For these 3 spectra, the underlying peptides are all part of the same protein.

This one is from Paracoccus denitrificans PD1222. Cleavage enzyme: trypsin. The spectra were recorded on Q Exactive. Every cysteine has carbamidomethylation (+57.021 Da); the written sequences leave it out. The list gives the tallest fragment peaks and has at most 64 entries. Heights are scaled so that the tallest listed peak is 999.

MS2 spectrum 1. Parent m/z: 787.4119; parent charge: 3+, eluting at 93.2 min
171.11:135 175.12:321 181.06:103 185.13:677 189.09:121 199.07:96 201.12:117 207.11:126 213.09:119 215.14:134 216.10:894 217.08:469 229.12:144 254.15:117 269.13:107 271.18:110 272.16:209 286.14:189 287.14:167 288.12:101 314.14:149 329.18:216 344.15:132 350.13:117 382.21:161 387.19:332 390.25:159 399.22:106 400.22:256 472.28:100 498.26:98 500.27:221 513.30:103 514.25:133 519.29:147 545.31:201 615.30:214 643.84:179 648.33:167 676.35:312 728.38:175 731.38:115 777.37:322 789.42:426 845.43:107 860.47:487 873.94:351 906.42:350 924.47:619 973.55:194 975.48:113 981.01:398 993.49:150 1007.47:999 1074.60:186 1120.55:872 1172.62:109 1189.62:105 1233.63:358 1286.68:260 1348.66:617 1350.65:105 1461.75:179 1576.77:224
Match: LASQLTGLDIDILTEEEESKR - very strong, 99%
Labelled peaks:
mz,ion
175.12,y1
390.25,y3
519.29,y4
648.33,y5
777.37,y6
906.42,y7
1007.47,y8
1120.55,y9
1233.63,y10
1348.66,y11
1461.75,y12
731.38,y12++
1576.77,y13
845.43,y14++
873.94,y15++
924.47,y16++
981.01,y17++
185.13,b2
272.16,b3
400.22,b4
513.30,b5
254.15,b3-H2O
382.21,b4-H2O
171.11,internal GL
189.09,internal ES-CO
199.07,internal ES-H2O
201.12,internal LD-CO
215.14,internal LT
216.10,internal SQ
217.08,internal ES
229.12,internal LD
269.13,internal ASQ-H2O
286.14,internal GLD
287.14,internal ASQ
329.18,internal SQL
344.15,internal DID
387.19,internal TGLD
399.22,internal GLDI

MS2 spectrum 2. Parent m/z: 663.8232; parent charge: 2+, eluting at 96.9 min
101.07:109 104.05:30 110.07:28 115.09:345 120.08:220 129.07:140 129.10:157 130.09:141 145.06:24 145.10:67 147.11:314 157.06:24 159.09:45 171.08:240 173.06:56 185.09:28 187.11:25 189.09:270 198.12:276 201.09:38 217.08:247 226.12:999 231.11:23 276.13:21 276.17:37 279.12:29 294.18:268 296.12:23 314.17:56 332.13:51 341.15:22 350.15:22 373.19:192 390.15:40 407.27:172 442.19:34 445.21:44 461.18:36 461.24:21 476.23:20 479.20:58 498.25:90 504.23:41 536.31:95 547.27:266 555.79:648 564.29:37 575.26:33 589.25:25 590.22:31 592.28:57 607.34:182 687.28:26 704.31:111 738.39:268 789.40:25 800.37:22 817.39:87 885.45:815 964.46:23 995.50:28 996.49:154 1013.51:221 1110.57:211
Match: TDPQFMAELFK - very strong, 99%
Labelled peaks:
mz,ion
147.11,y1
294.18,y2
407.27,y3
536.31,y4
607.34,y5
738.39,y6
885.45,y7
1013.51,y8
1110.57,y9
555.79,y9++
217.08,b2
442.19,b4
129.10,y1-H2O
130.09,y1-NH3
276.17,y2-H2O
995.50,y8-H2O
996.49,y8-NH3
498.25,y8-H2O++
547.27,y9-NH3++
296.12,b3-H2O
189.09,a2
198.12,internal PQ-CO
201.09,internal AE
226.12,internal PQ
276.13,internal QF
279.12,internal FM
314.17,internal AEL
332.13,internal MAE
341.15,internal DPQ
350.15,internal FMA
373.19,internal PQF
445.21,internal MAEL
461.24,internal AELF
479.20,internal FMAE
504.23,internal PQFM
575.26,internal PQFMA
704.31,internal PQFMAE
101.07,Imm-Q
104.05,Imm-M
120.08,Imm-F

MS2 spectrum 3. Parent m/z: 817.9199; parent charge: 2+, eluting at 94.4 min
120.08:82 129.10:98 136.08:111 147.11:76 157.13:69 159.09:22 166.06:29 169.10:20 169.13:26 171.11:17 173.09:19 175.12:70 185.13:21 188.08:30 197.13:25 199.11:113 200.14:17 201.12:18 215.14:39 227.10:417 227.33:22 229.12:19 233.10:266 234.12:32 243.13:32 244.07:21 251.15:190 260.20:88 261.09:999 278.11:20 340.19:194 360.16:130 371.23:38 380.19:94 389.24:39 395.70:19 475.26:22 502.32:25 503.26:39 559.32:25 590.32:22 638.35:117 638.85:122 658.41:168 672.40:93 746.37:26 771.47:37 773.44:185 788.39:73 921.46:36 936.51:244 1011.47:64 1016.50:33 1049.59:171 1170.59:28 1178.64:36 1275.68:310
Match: MEVPEIYDGVIEIK - very strong, 99%
Labelled peaks:
mz,ion
147.11,y1
260.20,y2
389.24,y3
502.32,y4
658.41,y6
773.44,y7
936.51,y8
1049.59,y9
1178.64,y10
1275.68,y11
638.35,y11++
261.09,b2
360.16,b3
129.10,y1-H2O
371.23,y3-H2O
233.10,a2
169.13,internal VP-CO
197.13,internal VP
199.11,internal PE-CO
201.12,internal EV-CO
215.14,internal EI-CO
227.10,internal PE
229.12,internal EV
243.13,internal EI
340.19,internal PEI
136.08,Imm-Y
638.85,y11++ M+1

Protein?
Transcription termination/antitermination protein NusA (nusA, A1B585).

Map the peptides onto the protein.
TDPQFMAELFK (228-238), MEVPEIYDGVIEIK (239-252), LASQLTGLDIDILTEEEESKR (355-375).

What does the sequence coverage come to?
46 of 559 residues covered (8%).